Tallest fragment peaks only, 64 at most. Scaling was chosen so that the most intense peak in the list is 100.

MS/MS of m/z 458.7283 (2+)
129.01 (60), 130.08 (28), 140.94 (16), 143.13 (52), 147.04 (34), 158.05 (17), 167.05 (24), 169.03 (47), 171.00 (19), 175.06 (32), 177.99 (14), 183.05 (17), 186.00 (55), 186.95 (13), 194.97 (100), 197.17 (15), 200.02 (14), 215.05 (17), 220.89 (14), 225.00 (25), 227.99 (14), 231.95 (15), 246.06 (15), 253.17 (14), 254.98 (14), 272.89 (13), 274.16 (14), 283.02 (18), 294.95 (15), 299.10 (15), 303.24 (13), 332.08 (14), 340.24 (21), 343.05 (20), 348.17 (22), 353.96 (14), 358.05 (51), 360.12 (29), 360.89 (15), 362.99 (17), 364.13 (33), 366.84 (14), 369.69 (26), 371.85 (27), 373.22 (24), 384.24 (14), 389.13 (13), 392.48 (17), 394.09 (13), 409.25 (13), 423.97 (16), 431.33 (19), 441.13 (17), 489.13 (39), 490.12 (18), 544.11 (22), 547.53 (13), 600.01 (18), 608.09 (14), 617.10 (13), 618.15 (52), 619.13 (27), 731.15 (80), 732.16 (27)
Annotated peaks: 175.06 is y1; 231.95 is y2; 360.12 is y3; 489.13 is y4; 618.15 is y5; 731.15 is y6; 186.00 is b2; 299.10 is b3; 215.05 is y2-NH3; 343.05 is y3-NH3; 169.03 is b2-NH3; 158.05 is a2 or y1-NH3; 619.13 is y5 M+1; 732.16 is y6 M+1
Interpretation: GQLEEQGR, 99%
Source protein: FYVE and coiled-coil domain-containing protein 1 (FYCO1, Q9BQS8) | Location: 1030-1037 | Taxon: Homo sapiens | Precursor neutral mass: 915.442 Da

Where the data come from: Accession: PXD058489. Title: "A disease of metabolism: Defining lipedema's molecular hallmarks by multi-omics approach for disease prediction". The sample originates from Homo sapiens. The sample: run type: fraction series; material: subcutaneous adipose tissue; fraction: gel slice 1. Protease for the digest: trypsin. MS instrument: Orbitrap Fusion Lumos. The fragment scans are low resolution (about ±0.5 m/z).